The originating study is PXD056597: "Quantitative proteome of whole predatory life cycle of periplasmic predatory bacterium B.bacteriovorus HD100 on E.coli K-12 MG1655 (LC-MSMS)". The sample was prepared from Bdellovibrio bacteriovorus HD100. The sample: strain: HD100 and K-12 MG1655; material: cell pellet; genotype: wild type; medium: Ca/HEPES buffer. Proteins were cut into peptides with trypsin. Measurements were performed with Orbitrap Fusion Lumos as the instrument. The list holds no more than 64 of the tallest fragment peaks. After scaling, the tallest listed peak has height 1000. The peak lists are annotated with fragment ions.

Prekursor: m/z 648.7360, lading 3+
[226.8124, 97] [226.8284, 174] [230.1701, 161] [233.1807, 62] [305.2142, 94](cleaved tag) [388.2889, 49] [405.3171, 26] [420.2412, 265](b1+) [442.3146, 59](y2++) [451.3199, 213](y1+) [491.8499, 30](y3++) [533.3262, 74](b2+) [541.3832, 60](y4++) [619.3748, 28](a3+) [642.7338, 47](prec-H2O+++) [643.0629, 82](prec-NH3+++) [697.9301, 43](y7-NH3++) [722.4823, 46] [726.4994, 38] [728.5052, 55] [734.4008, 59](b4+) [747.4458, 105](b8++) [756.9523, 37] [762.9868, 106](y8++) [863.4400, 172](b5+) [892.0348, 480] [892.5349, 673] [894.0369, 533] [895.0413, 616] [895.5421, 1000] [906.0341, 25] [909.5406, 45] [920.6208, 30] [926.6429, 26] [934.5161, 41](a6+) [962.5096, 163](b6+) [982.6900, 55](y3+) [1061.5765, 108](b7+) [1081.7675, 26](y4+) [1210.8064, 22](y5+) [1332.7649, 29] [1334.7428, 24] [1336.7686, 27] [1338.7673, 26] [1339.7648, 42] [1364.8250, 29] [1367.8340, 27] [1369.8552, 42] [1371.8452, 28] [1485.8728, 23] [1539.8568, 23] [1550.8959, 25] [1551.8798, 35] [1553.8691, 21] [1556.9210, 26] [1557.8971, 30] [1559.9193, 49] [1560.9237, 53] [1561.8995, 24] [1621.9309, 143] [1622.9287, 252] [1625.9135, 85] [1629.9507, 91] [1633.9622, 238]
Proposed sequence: (tmtpro)-DLNSEVVK(tmtpro)K(tmtpro)
How sure: 99%
Mods: a TMTpro tag on the N-terminus, a TMTpro tag on K8 and a TMTpro tag on K9 | Monoisotopic mass: 1943.1873 Da | Explained intensity: 25% | Bonds covered: 7 of 8 | Residues whose order the peaks leave open: N3-S4